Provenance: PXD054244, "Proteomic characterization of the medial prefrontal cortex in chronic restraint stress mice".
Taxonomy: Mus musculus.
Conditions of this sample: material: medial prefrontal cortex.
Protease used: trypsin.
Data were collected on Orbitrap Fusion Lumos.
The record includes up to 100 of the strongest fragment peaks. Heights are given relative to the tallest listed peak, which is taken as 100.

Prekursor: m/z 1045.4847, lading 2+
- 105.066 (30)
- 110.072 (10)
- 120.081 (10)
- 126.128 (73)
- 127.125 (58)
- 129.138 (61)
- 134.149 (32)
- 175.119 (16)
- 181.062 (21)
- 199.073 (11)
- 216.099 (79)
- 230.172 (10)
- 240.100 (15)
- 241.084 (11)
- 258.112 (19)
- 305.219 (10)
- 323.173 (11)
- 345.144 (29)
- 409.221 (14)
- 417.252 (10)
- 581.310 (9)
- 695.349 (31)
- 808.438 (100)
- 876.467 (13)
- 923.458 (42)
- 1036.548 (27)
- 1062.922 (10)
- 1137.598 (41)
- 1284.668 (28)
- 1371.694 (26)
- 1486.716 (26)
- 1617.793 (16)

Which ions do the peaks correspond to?
- 175.12: y1 +R
- 409.22: y3 +YA
- 581.31: y5 +TA
- 695.35: y6 +N
- 808.44: y7 +I
- 923.46: y8 +D
- 1036.55: y9 +L
- 1137.60: y10 +T
- 1284.67: y11 +F
- 1371.69: y12 +S
- 1486.72: y13 +D
- 1617.79: y14 +M
- 216.10: b2 +SQ
- 345.14: b3 +E
- 199.07: b2-NH3
- 240.10: int QE-H2O
- 258.11: int QE
- 120.08: immonium F

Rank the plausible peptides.
SQEQMDSFTLDINTAYAR (prob. 0.99)

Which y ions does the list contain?
y1, y3, y5, y6, y7, y8, y9, y10, y11, y12, y13 and y14.

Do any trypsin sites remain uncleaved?
No, none.

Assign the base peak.
m/z 808.438 is identified as y7, representing the last 7 residues (INTAYAR), charge 1+.

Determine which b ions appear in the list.
b2 and b3.